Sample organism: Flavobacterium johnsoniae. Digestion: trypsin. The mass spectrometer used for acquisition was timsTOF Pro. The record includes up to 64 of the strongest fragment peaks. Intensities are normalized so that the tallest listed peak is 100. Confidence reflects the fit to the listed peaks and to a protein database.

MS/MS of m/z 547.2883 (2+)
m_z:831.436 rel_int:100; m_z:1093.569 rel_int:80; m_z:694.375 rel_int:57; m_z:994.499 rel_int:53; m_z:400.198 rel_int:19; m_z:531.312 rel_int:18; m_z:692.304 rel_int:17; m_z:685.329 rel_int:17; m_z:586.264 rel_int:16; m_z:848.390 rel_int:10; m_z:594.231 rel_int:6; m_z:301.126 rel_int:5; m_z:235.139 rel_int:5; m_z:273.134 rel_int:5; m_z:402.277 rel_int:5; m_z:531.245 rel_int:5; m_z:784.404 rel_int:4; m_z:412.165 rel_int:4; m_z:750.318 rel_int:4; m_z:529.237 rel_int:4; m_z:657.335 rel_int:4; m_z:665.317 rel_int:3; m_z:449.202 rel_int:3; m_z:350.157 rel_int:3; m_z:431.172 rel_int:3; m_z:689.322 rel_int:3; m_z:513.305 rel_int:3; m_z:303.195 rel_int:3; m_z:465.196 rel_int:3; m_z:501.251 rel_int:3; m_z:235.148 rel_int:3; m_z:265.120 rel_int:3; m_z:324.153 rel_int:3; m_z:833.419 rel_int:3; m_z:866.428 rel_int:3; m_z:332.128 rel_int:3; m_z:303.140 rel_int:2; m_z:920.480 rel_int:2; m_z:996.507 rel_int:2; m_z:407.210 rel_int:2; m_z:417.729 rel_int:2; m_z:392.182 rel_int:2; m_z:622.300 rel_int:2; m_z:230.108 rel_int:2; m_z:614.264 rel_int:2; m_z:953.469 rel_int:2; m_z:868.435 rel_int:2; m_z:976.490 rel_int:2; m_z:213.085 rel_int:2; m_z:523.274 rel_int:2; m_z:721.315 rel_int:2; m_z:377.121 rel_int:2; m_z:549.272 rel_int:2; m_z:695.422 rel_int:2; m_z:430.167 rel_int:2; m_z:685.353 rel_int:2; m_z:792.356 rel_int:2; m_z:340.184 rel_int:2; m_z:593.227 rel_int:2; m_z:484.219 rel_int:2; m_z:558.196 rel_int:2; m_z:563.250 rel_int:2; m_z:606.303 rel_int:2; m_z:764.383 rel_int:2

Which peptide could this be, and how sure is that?
VYHYEVGVK 99%

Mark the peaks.
y5 531.312, y6 694.375, y7 831.436, y8 994.499, b3 400.198, b5 692.304, b7 848.390, y5-H2O 513.305, y8-H2O 976.490, precursor 1093.569, YEV internal 392.182, YEVG internal 449.202, HYEV internal 529.237

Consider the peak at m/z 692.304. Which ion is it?
That peak, m/z 692.304, is b5: the first 5 residues (VYHYE), charge 1+.

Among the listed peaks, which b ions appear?
b3, b5 and b7.